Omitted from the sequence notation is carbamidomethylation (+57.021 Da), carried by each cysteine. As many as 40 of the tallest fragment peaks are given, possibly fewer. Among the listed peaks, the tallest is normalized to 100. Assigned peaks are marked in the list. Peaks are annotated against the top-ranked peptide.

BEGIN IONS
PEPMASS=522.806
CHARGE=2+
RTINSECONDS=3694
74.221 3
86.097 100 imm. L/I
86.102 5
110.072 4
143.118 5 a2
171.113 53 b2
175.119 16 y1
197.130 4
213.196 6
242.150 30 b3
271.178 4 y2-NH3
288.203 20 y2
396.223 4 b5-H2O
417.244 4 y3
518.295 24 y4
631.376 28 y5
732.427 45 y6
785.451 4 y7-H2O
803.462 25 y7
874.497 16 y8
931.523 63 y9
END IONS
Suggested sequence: IGAATLTELR - 99%
Formula: C45H81N13O15; Calculated monoisotopic mass: 1043.5975 Da; Intensity explained: 95%; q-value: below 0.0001

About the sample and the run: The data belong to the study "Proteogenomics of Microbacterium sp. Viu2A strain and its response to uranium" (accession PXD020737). Species sampled: Microbacterium sp. Digestion was done with trypsin. Instrument: Q Exactive HF.